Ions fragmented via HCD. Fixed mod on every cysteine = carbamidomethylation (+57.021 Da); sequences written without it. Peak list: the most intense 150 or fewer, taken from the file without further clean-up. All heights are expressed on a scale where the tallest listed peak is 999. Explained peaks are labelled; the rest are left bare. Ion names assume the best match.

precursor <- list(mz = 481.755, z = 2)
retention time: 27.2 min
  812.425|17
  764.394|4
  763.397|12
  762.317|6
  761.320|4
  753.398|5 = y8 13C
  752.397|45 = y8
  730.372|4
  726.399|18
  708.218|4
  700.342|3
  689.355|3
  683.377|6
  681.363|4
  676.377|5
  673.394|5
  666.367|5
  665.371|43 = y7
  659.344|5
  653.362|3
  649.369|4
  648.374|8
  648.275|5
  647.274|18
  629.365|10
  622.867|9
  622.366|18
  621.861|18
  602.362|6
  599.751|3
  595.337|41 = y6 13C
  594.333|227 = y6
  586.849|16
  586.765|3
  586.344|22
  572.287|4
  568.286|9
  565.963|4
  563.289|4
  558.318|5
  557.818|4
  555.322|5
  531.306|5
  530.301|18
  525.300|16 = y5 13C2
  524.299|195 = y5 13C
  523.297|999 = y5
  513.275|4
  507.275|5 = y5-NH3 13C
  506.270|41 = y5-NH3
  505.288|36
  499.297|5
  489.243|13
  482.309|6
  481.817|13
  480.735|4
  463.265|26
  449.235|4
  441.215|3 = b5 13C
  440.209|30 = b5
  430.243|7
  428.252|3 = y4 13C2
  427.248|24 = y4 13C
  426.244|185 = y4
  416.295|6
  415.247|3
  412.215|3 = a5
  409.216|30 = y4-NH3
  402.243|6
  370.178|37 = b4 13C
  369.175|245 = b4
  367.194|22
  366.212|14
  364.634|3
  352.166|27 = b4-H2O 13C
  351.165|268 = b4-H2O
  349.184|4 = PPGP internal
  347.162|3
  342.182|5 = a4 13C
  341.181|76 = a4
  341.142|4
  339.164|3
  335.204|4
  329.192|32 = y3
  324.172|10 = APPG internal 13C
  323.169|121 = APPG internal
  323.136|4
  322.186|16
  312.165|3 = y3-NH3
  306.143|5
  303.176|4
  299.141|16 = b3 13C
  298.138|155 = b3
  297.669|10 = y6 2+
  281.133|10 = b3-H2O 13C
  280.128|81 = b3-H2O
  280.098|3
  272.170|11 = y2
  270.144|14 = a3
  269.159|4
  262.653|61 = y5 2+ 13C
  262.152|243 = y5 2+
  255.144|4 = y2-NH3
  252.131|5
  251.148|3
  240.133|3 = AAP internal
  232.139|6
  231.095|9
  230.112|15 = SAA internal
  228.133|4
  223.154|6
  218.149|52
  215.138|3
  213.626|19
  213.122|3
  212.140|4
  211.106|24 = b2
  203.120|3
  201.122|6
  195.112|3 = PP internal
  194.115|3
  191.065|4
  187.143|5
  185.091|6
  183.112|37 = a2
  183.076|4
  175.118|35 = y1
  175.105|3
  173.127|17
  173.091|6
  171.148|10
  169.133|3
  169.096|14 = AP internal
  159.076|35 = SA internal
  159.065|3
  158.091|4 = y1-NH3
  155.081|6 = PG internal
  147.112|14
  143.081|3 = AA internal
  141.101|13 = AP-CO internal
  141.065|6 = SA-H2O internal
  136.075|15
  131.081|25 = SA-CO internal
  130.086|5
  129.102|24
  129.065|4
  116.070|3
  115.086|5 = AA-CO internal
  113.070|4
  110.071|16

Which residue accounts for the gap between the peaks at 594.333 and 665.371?
That is a gap of 71.038, so it matches alanine (A) (residue mass 71.037).

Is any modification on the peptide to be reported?
Yes, the following: cyclisation to pyroglutamate on the N-terminus.

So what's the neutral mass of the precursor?
The expression (m/z − 1.00728) × 2 evaluates to 961.495 Da.

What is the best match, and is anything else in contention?
(-17.03)-QVSAAPPGPR
Conf.: 99%

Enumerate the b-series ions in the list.
b2, b3, b4 and b5.

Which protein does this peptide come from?
Immunoglobulin superfamily member 8 (IGSF8, Q969P0), residues 154 to 163.

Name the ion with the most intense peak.
m/z 523.297 is y5: the last 5 residues (PPGPR), charge 1+.

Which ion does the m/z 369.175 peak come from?
m/z 369.175 is assigned as b4, that is, the first 4 residues (QVSA), charge 1+.